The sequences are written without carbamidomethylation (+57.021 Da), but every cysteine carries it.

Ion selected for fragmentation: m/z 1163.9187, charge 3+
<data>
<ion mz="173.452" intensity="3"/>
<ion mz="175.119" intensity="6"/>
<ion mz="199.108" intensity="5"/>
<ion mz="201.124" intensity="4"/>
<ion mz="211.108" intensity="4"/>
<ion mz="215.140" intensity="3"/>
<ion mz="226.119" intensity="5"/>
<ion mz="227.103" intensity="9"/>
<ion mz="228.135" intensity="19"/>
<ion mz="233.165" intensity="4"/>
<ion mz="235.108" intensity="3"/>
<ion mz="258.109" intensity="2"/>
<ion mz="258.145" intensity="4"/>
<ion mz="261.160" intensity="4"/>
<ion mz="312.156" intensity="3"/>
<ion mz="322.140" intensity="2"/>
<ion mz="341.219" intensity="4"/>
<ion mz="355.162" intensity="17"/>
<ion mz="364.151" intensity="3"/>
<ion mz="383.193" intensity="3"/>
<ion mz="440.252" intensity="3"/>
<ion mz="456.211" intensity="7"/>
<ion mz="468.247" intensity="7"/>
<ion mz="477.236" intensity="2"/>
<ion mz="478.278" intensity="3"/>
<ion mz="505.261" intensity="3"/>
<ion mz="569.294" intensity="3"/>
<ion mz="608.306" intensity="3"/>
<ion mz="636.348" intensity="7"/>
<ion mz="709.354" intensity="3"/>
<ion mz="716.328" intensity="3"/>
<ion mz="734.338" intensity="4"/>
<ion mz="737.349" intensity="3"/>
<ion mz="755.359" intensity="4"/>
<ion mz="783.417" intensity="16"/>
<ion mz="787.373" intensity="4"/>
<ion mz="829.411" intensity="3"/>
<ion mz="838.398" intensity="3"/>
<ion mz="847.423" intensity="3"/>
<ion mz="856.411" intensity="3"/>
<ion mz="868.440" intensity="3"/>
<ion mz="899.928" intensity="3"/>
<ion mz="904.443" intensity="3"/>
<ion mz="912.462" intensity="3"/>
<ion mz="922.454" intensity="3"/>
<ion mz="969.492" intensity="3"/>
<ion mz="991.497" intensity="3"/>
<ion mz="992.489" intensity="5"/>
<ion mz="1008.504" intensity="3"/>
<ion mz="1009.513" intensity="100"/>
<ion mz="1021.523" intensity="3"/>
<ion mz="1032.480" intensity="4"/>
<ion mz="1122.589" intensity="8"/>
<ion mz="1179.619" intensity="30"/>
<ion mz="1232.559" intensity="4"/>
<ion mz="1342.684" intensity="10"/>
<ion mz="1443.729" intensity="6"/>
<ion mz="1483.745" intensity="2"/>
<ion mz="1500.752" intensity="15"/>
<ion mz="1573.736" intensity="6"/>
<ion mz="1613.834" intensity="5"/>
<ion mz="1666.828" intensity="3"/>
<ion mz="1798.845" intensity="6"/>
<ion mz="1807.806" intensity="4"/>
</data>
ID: IFSSTESLGVTPEQIGTEIGTYGIPEFGTGFVR
Estimated confidence: 90%
Modifications: none | Molecular formula: C158H241N37O52 | Precursor mass error: -0.2 ppm | Share of listed intensity explained: 69% | Cleavages seen: 14 of 32 | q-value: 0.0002 | Order not fixed by the main ion series: I1-F2, S3-G9, T11-E18, G23-I24, G28-T29, G30-V32
Peak assignments:
175.119: y_1
199.108: int(TP)
201.124: int(SL)
227.103: int(PE)
233.165: a_2
235.108: int(FS)
258.109: int(EQ)
258.145: int(SLG)
261.160: b_2
322.140: int(FSS)
355.162: int(PEQ)
456.211: int(TPEQ)
468.247: int(PEQI)
478.278: y_4
505.261: y_9²⁺
636.348: y_6
734.338: b_7-H2O
783.417: y_7
847.423: b_8-H2O
904.443: b_9-H2O
912.462: y_8
922.454: b_9
991.497: y_9-H2O
992.489: y_9-NH3
1009.513: y_9
1021.523: b_10
1179.619: y_11
1342.684: y_12
1443.729: y_13
1500.752: y_14
1613.834: y_15

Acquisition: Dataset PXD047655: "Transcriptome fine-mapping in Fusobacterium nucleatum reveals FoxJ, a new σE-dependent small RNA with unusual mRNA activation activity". Organism(s): Fusobacterium nucleatum subsp. nucleatum ATCC 23726. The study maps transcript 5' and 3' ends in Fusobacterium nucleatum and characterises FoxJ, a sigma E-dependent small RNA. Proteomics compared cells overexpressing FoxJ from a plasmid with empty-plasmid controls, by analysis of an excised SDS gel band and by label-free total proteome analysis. Sample details: strain: ATCC 23726; material: cells; genome: NZ_CP028109.1. Proteolytic enzyme: trypsin. Acquired on Orbitrap Fusion with HCD.